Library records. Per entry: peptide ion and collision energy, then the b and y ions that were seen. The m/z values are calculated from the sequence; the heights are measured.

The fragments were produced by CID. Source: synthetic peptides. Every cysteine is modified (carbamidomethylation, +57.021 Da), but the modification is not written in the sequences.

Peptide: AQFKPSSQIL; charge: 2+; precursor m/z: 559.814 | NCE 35
	mz 200.103 abund 0.14 [b2]
	mz 245.186 abund 0.10 [y2]
	mz 330.179 abund 0.04 [b6++]
	mz 347.171 abund 0.15 [b3]
	mz 373.245 abund 0.03 [y3]
	mz 386.732 abund 0.05 [y7++]
	mz 437.725 abund 0.31 [b8++]
	mz 460.277 abund 0.05 [y4]
	mz 475.266 abund 0.31 [b4]
	mz 494.267 abund 1.00 [b9++]
	mz 524.295 abund 0.09 [y9++]
	mz 547.309 abund 0.12 [y5]
	mz 572.319 abund 0.02 [b5]
	mz 644.361 abund 0.20 [y6]
	mz 659.351 abund 0.06 [b6]
	mz 746.383 abund 0.06 [b7]
	mz 772.456 abund 0.09 [y7]
	mz 874.442 abund 0.41 [b8]
	mz 919.525 abund 0.32 [y8]
	mz 987.526 abund 0.05 [b9]

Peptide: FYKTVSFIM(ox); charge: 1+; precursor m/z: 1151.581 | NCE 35
	mz 426.206 abund 0.01 [y3]
	mz 439.234 abund 0.02 [b3]
	mz 513.238 abund 0.04 [y4]
	mz 540.282 abund 0.04 [b4]
	mz 612.306 abund 0.04 [y5]
	mz 639.350 abund 0.21 [b5]
	mz 713.354 abund 0.06 [y6]
	mz 726.382 abund 0.14 [b6]
	mz 841.449 abund 0.10 [y7]
	mz 873.451 abund 0.41 [b7]
	mz 986.535 abund 1.00 [b8]
	mz 1004.512 abund 0.02 [y8]

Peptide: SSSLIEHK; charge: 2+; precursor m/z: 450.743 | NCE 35
	mz 147.113 abund 0.16 [y1]
	mz 175.071 abund 0.18 [b2]
	mz 262.103 abund 0.07 [b3]
	mz 284.172 abund 0.20 [y2]
	mz 320.195 abund 0.04 [y5++]
	mz 363.711 abund 1.00 [y6++]
	mz 375.187 abund 0.17 [b4]
	mz 377.690 abund 0.12 [b7++]
	mz 407.227 abund 0.41 [y7++]
	mz 413.214 abund 0.32 [y3]
	mz 488.271 abund 0.06 [b5]
	mz 526.298 abund 0.72 [y4]
	mz 617.314 abund 0.05 [b6]
	mz 639.382 abund 0.40 [y5]
	mz 726.414 abund 0.77 [y6]
	mz 754.373 abund 0.19 [b7]
	mz 813.446 abund 0.04 [y7]

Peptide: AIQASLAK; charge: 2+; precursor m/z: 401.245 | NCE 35
	mz 147.113 abund 0.01 [y1]
	mz 185.128 abund 0.31 [b2]
	mz 218.150 abund 0.02 [y2]
	mz 309.184 abund 0.26 [y6++]
	mz 313.187 abund 0.13 [b3]
	mz 331.234 abund 0.01 [y3]
	mz 365.727 abund 0.04 [y7++]
	mz 384.224 abund 0.04 [b4]
	mz 418.266 abund 0.06 [y4]
	mz 471.256 abund 0.01 [b5]
	mz 489.303 abund 0.28 [y5]
	mz 617.362 abund 1.00 [y6]
	mz 655.377 abund 0.02 [b7]

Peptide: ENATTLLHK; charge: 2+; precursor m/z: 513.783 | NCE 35
	mz 147.113 abund 0.09 [y1]
	mz 244.093 abund 0.26 [b2]
	mz 284.172 abund 0.39 [y2]
	mz 315.130 abund 0.17 [b3]
	mz 356.721 abund 0.17 [y6++]
	mz 392.240 abund 0.28 [y7++]
	mz 397.256 abund 0.48 [y3]
	mz 416.178 abund 0.07 [b4]
	mz 440.730 abund 0.04 [b8++]
	mz 449.261 abund 0.50 [y8++]
	mz 611.388 abund 0.61 [y5]
	mz 630.309 abund 0.09 [b6]
	mz 712.435 abund 1.00 [y6]
	mz 743.393 abund 0.09 [b7]
	mz 783.472 abund 0.98 [y7]
	mz 880.452 abund 0.50 [b8]
	mz 897.515 abund 0.02 [y8]

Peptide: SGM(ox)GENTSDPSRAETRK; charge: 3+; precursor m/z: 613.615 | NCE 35
	mz 267.156 abund 0.02 [y4++]
	mz 292.096 abund 0.04 [b3]
	mz 349.118 abund 0.02 [b4]
	mz 404.262 abund 0.07 [y3]
	mz 472.767 abund 1.00 [y8++]
	mz 478.160 abund 0.09 [b5]
	mz 530.281 abund 0.08 [y9++]
	mz 533.304 abund 0.07 [y4]
	mz 573.797 abund 0.26 [y10++]
	mz 592.203 abund 0.49 [b6]
	mz 604.341 abund 0.05 [y5]
	mz 624.321 abund 0.15 [y11++]
	mz 653.770 abund 0.01 [b13++]
	mz 681.342 abund 0.51 [y12++]
	mz 693.251 abund 0.02 [b7]
	mz 718.291 abund 0.02 [b14++]
	mz 745.863 abund 0.17 [y13++]
	mz 774.374 abund 1.00 [y14++]
	mz 847.474 abund 0.05 [y7]
	mz 895.310 abund 0.13 [b9]

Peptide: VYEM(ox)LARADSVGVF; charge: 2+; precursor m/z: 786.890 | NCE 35
	mz 322.176 abund 0.09 [y3]
	mz 421.245 abund 0.03 [y4]
	mz 508.277 abund 0.03 [y5]
	mz 533.255 abund 0.01 [b9++]
	mz 576.771 abund 0.07 [b10++]
	mz 591.303 abund 0.02 [y11++]
	mz 623.304 abund 0.03 [y6]
	mz 626.306 abund 0.06 [b11++]
	mz 652.301 abund 0.01 [b5]
	mz 654.816 abund 0.62 [b12++]
	mz 655.824 abund 0.04 [y12++]
	mz 694.341 abund 0.06 [y7]
	mz 704.350 abund 1.00 [b13++]
	mz 723.338 abund 0.06 [b6]
	mz 737.356 abund 0.02 [y13++]
	mz 850.442 abund 0.03 [y8]
	mz 879.439 abund 0.05 [b7]
	mz 921.479 abund 0.02 [y9]
	mz 950.476 abund 0.04 [b8]
	mz 1034.563 abund 0.01 [y10]
	mz 1065.503 abund 0.09 [b9]
	mz 1152.535 abund 0.10 [b10]
	mz 1251.604 abund 0.44 [b11]
	mz 1308.625 abund 0.09 [b12]

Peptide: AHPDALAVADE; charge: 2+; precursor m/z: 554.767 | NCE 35
	mz 263.087 abund 0.28 [y2]
	mz 334.124 abund 0.38 [y3]
	mz 338.674 abund 0.02 [b7++]
	mz 388.208 abund 0.17 [b8++]
	mz 423.727 abund 0.09 [b9++]
	mz 433.193 abund 0.23 [y4]
	mz 481.241 abund 0.19 [b10++]
	mz 492.220 abund 0.04 [b5]
	mz 504.230 abund 0.15 [y5]
	mz 519.249 abund 0.05 [y10++]
	mz 605.304 abund 0.16 [b6]
	mz 617.314 abund 0.02 [y6]
	mz 676.341 abund 0.37 [b7]
	mz 775.410 abund 1.00 [b8]
	mz 846.447 abund 0.52 [b9]
	mz 900.431 abund 0.01 [y9]
	mz 961.474 abund 0.21 [b10]

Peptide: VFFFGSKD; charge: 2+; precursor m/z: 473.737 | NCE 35
	mz 247.144 abund 0.36 [b2]
	mz 262.140 abund 0.03 [y2]
	mz 349.172 abund 0.05 [y3]
	mz 350.669 abund 0.05 [y6++]
	mz 394.213 abund 0.13 [b3]
	mz 406.193 abund 0.18 [y4]
	mz 407.218 abund 0.08 [b7++]
	mz 424.203 abund 0.03 [y7++]
	mz 541.281 abund 0.05 [b4]
	mz 553.262 abund 0.22 [y5]
	mz 598.302 abund 0.03 [b5]
	mz 685.334 abund 0.03 [b6]
	mz 700.330 abund 1.00 [y6]
	mz 813.429 abund 0.11 [b7]
	mz 847.398 abund 0.05 [y7]

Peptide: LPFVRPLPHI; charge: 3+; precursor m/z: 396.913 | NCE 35
	mz 183.610 abund 0.04 [y3++]
	mz 211.144 abund 0.04 [b2]
	mz 307.195 abund 0.01 [b5++]
	mz 366.214 abund 0.01 [y3]
	mz 416.264 abund 0.04 [y7++]
	mz 489.798 abund 0.34 [y8++]
	mz 529.319 abund 0.08 [b9++]
	mz 538.324 abund 1.00 [y9++]

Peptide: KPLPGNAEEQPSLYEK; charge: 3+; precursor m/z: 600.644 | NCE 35
	mz 226.155 abund 0.03 [b2]
	mz 276.155 abund 0.03 [y2]
	mz 304.182 abund 0.01 [b6++]
	mz 339.239 abund 0.17 [b3]
	mz 368.697 abund 0.39 [y6++]
	mz 404.222 abund 0.11 [b8++]
	mz 432.727 abund 0.06 [y7++]
	mz 439.219 abund 0.30 [y3]
	mz 468.743 abund 0.30 [b9++]
	mz 493.313 abund 0.02 [b5]
	mz 497.248 abund 0.09 [y8++]
	mz 532.772 abund 1.00 [b10++]
	mz 552.303 abund 0.10 [y4]
	mz 561.769 abund 0.03 [y9++]
	mz 581.299 abund 0.05 [b11++]
	mz 607.356 abund 0.04 [b6]
	mz 624.815 abund 0.06 [b12++]
	mz 639.335 abund 0.04 [y5]
	mz 654.309 abund 0.03 [y11++]
	mz 678.393 abund 0.06 [b7]
	mz 681.357 abund 0.31 [b13++]
	mz 682.820 abund 0.04 [y12++]
	mz 731.346 abund 0.13 [y13++]
	mz 736.388 abund 0.91 [y6]
	mz 762.888 abund 0.14 [b14++]
	mz 787.888 abund 0.14 [y14++]
	mz 807.436 abund 0.13 [b8]
	mz 827.410 abund 0.15 [b15++]
	mz 836.415 abund 0.01 [y15++]
	mz 864.446 abund 0.13 [y7]
	mz 936.479 abund 0.10 [b9]
	mz 993.489 abund 0.11 [y8]
	mz 1064.537 abund 0.13 [b10]
	mz 1122.531 abund 0.02 [y9]

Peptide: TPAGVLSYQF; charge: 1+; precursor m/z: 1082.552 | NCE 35
	mz 327.166 abund 0.02 [b4]
	mz 426.235 abund 0.14 [b5]
	mz 457.208 abund 0.05 [y3]
	mz 539.319 abund 0.34 [b6]
	mz 544.240 abund 0.05 [y4]
	mz 626.351 abund 0.10 [b7]
	mz 657.324 abund 0.18 [y5]
	mz 756.393 abund 0.03 [y6]
	mz 789.414 abund 0.41 [b8]
	mz 813.414 abund 0.13 [y7]
	mz 884.451 abund 0.14 [y8]
	mz 917.473 abund 1.00 [b9]
	mz 981.504 abund 0.07 [y9]

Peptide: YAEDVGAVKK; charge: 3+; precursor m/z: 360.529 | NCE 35
	mz 147.113 abund 0.04 [y1]
	mz 187.642 abund 0.02 [y3++]
	mz 223.160 abund 0.02 [y4++]
	mz 235.108 abund 0.22 [b2]
	mz 251.671 abund 0.07 [y5++]
	mz 275.208 abund 0.04 [y2]
	mz 301.205 abund 0.51 [y6++]
	mz 374.276 abund 0.05 [y3]
	mz 423.240 abund 0.95 [y8++]
	mz 445.313 abund 0.04 [y4]
	mz 458.759 abund 1.00 [y9++]
	mz 467.237 abund 0.02 [b9++]
	mz 479.177 abund 0.17 [b4]
	mz 502.335 abund 0.14 [y5]
	mz 578.246 abund 0.01 [b5]
	mz 601.403 abund 0.03 [y6]
	mz 635.267 abund 0.02 [b6]
	mz 716.430 abund 0.02 [y7]